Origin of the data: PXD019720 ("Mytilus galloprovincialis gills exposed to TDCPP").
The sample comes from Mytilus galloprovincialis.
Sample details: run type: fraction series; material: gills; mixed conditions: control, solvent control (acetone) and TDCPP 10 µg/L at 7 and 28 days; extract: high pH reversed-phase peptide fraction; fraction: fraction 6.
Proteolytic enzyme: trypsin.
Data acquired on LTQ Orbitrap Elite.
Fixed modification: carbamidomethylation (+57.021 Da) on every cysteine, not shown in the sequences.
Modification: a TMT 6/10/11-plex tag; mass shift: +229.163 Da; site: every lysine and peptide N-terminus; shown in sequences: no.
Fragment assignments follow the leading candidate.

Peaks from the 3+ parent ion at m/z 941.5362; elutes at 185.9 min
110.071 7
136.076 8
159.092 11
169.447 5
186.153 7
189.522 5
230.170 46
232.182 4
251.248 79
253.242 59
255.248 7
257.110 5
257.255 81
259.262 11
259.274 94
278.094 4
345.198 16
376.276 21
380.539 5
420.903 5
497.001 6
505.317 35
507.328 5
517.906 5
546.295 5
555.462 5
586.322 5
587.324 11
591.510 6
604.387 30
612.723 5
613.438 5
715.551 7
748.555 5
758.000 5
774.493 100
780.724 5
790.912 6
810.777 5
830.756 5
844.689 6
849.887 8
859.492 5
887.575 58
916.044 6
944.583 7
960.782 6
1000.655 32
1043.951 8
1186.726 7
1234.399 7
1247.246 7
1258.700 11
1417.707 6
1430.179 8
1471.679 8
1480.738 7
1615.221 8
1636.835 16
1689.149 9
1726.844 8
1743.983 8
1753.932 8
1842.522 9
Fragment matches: 774.49 y5+, 887.58 y6+, 230.17 cleaved tag, 505.32 y2+, 1000.66 y7+, 604.39 y3+, 376.28 y1+, 345.20 b1+, 1636.84 b10+, 587.32 b3+, 159.09 imm W, 1258.70 b7+, 136.08 imm Y, 1186.73 y8+, 944.58 b4+
Suggested sequence: DIEKQEGYQSWIIGIVEK
Confidence in the match: 0.99
Modifications: only the fixed ones
Molecular formula: C121[13C]12H211N26[15N]3O37
Error: +1.2 ppm
Share of listed intensity explained: 41%
Cleavages seen: 11 of 17
Protein match: Selenide, water dikinase (MGAL_10B046055, A0A8B6EP28)
Order not shown by the fragments: I2-E3, Q5-G7, Y8-S10, G14-I15